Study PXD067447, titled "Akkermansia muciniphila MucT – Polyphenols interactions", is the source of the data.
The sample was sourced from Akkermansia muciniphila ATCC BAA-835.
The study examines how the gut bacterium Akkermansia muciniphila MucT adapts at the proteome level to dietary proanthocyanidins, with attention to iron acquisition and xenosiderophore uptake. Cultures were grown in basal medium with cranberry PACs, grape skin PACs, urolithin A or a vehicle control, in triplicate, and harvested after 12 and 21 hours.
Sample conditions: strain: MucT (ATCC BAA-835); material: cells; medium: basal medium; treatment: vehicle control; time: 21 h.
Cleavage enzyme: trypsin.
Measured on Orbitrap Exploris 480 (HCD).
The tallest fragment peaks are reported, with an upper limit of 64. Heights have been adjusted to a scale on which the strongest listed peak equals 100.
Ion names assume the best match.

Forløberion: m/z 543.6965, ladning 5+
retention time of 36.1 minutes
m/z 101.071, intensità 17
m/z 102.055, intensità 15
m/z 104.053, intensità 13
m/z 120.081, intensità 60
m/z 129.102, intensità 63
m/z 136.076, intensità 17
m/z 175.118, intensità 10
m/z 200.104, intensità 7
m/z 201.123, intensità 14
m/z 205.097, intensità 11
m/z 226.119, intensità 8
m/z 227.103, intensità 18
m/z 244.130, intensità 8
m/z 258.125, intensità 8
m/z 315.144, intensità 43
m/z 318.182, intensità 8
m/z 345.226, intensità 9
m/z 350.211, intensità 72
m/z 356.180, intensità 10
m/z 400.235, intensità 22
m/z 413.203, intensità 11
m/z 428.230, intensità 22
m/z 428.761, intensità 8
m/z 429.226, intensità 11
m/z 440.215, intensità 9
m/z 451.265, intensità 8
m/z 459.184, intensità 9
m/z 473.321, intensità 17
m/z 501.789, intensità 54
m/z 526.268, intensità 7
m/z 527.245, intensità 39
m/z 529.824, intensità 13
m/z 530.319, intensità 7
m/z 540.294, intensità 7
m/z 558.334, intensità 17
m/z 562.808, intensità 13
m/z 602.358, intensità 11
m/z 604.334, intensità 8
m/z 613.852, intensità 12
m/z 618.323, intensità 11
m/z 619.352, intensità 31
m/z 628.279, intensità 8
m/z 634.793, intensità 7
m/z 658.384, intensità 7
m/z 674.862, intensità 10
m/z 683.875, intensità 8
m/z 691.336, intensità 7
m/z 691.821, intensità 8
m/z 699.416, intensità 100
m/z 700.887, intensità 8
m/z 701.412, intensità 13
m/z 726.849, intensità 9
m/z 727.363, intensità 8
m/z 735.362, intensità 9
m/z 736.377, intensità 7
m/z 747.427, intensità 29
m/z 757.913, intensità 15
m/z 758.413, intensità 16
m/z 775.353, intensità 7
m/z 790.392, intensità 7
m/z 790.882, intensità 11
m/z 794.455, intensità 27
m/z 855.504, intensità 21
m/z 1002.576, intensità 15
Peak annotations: {"y1 +R": 175.118, "y3 +LY": 451.265, "y6 +PFV": 794.455, "y9(2+) +SDK": 562.808, "y10(2+) +L": 619.352, "y11(2+) +E": 683.875, "b10(2+)": 618.323, "b11(2+) +L": 674.862, "prec-NH3(5+)": 540.294, "Imm-E": 102.055, "Imm-M": 104.053, "Imm-F": 120.081, "Imm-Y": 136.076}
Shortlist:
1. KLYKEEAIMELELSDKPFVLYR (confidence 0.90)
Molecular formula: C126H200N28O36S
Calculated monoisotopic mass: 2713.4401 Da
Precursor error: +2.2 ppm
From protein: Ribosome hibernation promoting factor (Amuc_0999, B2UQU2)
Position in protein: 149-170
Species: Akkermansia muciniphila
Neutral mass: 2713.446 Da
Order not fixed by the main ion series: K1-E10, S14-K16, P17-V19, L20-Y21
Further peaks fit a co-eluting peptide: QAKEMGFSDKYLAQIFGVPEKAVR [z=5] - b2 200.104, y3 345.226, y4 473.321, y5 602.358, y6 699.416, y8 855.504, y9 1002.576